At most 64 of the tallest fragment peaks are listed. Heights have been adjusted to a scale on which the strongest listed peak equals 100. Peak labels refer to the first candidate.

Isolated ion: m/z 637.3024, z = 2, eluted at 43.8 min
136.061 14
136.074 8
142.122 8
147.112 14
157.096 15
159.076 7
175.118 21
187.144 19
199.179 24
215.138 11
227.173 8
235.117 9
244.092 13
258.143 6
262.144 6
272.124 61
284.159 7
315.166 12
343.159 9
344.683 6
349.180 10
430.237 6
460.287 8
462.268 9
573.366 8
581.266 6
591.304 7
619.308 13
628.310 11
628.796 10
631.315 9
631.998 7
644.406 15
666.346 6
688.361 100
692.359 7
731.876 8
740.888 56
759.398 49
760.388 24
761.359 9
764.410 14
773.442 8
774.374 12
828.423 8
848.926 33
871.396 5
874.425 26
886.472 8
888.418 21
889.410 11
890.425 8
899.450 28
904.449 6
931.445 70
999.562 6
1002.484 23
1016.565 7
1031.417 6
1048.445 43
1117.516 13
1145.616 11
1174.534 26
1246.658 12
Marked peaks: [(175.118, "y1 +R"), (349.180, "y3 +SS"), (462.268, "y4 +L"), (591.304, "y5 +E"), (688.361, "y6 +P"), (344.683, "y6++"), (759.398, "y7 +A"), (874.425, "y8 +D"), (931.445, "y9 +G"), (1002.484, "y10 +A"), (1117.516, "y11 +D"), (1174.534, "y12 +G"), (157.096, "b2 +VG"), (272.124, "b3 +D"), (343.159, "b4 +A"), (315.166, "a4"), (628.796, "precursor-NH3++"), (244.092, "int(GDA)")]
Assignment: VGDAGDAPELSSR (0.99)
Elemental formula: C51H84N16O22; Mass error: -3.4 ppm; Explained intensity: 45%; Backbone bonds with an ion: 11 of 12; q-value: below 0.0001

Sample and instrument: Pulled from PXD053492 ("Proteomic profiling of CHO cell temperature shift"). Species: Cricetulus griseus. Experimental condition: strain: CHO-K1 (monoclonal antibody producing); material: cells; medium: SFM-II; treatment: 37 °C (no shift). Digestion protease: trypsin. Tandem mass spectra were obtained on Orbitrap Eclipse by means of HCD fragmentation.